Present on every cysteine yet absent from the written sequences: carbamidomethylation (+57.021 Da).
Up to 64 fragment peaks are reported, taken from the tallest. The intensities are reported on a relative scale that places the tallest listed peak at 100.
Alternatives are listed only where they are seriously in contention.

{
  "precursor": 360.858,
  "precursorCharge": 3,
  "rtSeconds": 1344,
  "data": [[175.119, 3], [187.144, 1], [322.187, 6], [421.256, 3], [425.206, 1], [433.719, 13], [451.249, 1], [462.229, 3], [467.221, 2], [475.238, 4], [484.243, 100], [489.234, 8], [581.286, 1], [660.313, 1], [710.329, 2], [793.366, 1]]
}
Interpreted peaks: 175.12 y1; 322.19 y2; 421.26 y3; 581.29 y4; 710.33 y5; 433.72 y6^2; 484.24 y7^2; 660.31 b5; 425.21 y6-17^2; 475.24 y7-18^2; 187.14 a2
Match: LTRECVFR
Certainty: 0.99
Elemental formula: C46H77N15O13S; Intensity explained: 90%; Bonds covered: 7 of 7; Observed mass: 1079.552 Da

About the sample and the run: Sample details: run type: standard. Spectra were acquired by HCD fragmentation. Source: synthetic peptides.